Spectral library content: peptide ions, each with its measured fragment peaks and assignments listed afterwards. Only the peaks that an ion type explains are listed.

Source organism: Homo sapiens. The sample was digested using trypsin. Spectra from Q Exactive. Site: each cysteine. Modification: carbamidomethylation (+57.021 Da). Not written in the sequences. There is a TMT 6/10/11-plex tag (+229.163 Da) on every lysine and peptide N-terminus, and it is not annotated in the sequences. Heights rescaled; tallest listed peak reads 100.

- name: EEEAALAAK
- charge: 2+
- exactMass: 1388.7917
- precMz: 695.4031
# m/z,Abundance,label
230.170,89,whole tag
272.124,3,int EAA
330.130,2,int EEA
331.218,23,a1
359.213,36,b1
376.276,47,y1
447.313,38,y2
460.261,15,a2
488.256,31,b2
518.351,47,y3
589.304,21,a3
617.298,52,b3
631.435,27,y4
660.341,13,a4
688.336,62,b4
702.472,24,y5
731.378,15,a5
741.362,4,b5-H2O
759.373,100,b5
773.508,23,y6
844.463,10,a6
872.457,66,b6
902.552,15,y7
943.494,53,b7
986.533,2,a8
1013.578,3,y8-H2O
1014.531,22,b8
1031.591,15,y8
Posterior probability: 99%

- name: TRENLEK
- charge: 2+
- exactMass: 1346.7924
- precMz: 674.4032
# m/z,Abundance,label
230.170,100,whole tag
303.221,4,a1
331.219,10,b1
376.276,32,y1
470.294,8,b2-NH3
486.770,4,b6++
487.320,10,b2
505.322,12,y2
588.369,6,a3
599.338,10,b3-NH3
616.358,8,b3
618.404,8,y3
665.399,5,precursor-H2O++
665.894,55,precursor-NH3++
713.379,20,b4-NH3
730.405,8,b4
732.448,11,y4
815.495,7,a5
826.465,12,b5-NH3
843.489,7,b5
861.495,12,y5
944.537,14,a6
955.506,9,b6-NH3
972.536,20,b6
Posterior probability: 98%

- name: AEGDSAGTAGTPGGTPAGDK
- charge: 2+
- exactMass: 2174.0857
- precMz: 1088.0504
# m/z,Abundance,label
212.103,7,int PGG
230.170,100,whole tag
273.212,16,a1
301.208,34,b1
313.150,9,int GTPG
376.276,82,y1
402.254,16,a2
430.249,13,b2
548.324,17,y3
602.299,86,b4
689.328,21,b5
716.414,83,y5
732.370,14,a6
760.365,22,b6
817.390,32,b7
900.429,25,b8-H2O
918.438,25,b8
989.471,19,b9
1028.559,36,y9
1046.496,18,b10
1119.555,12,a11
1129.532,13,b11-H2O
1147.551,17,b11
Posterior probability: 99%

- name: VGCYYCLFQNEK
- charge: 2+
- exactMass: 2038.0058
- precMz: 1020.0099
# m/z,Abundance,label
230.170,100,whole tag
301.244,9,a1
329.239,13,b1
376.276,21,y1
381.124,3,int GCY
386.262,6,b2
505.321,4,y2
518.297,9,a3
546.290,11,b3
619.359,3,y3
681.361,9,a4
709.355,5,b4
730.400,3,y4-NH3
844.424,6,a5
872.421,6,b5
1004.460,10,a6
1032.453,7,b6
1145.532,3,b7
Posterior probability: 99%